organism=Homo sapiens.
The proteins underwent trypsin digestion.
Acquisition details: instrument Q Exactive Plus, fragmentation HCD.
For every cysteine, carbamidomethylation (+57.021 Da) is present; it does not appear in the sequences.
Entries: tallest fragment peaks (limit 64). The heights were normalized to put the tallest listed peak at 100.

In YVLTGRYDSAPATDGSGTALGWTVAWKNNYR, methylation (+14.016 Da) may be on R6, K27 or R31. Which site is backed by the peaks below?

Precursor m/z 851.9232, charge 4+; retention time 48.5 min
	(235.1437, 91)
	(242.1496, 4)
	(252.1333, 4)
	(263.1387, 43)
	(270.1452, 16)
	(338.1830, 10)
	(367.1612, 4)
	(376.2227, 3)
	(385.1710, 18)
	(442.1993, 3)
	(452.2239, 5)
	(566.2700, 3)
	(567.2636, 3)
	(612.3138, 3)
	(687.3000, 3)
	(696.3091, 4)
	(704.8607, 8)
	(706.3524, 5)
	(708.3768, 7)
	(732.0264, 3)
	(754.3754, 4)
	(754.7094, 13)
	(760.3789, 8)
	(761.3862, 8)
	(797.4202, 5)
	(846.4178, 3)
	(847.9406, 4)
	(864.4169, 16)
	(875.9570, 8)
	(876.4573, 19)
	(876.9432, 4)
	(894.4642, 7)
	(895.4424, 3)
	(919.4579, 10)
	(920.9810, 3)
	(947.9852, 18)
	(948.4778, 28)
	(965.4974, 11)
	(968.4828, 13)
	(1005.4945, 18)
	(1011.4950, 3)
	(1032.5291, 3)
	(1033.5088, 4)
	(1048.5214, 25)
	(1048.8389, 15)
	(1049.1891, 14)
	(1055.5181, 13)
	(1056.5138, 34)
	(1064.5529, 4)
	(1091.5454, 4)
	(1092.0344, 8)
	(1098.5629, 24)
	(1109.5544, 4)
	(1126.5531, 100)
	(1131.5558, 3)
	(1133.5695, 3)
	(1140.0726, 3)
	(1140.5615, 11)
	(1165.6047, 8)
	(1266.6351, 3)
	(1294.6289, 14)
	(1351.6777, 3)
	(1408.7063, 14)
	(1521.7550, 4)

Site = K27; peptide = YVLTGRYDSAPATDGSGTALGWTVAWK[+14.0157]NNYR. Ion evidence (y2+ at 338.1830, y3+ at 452.2239 and y4+ at 566.2700) fits K27, not R31. Take y17++ at 947.9852, y18++ at 1005.4945 and b10+ at 1126.5531: this evidence fits K27 and not R6.

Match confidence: probable, 90%
What each peak is: b10+ at 1126.5531; a2+ at 235.1437; b2+ at 263.1387; y7-NH3+ at 948.4778; a10+ at 1098.5629; y17++ at 947.9852; y18++ at 1005.4945; internal PATD at 385.1710; internal PAT at 270.1452; b12+ at 1294.6289; y11+ at 1408.7063; b9+ at 1055.5181; b8+ at 968.4828; y7+ at 965.4974; y16++ at 919.4579; y2+ at 338.1830; y11++ at 704.8607; y21+++ at 760.3789; y9+ at 1165.6047; y15++ at 875.9570; y5+ at 708.3768; y6+ at 894.4642; y3+ at 452.2239; y8+ at 1064.5529; internal PAT-H2O at 252.1333; internal ALG at 242.1496; y20++ at 1091.5454; y4+ at 566.2700; y21++ at 1140.0726; y10+ at 1351.6777; y21-NH3++ at 1131.5558; b3+ at 376.2227; b11++ at 612.3138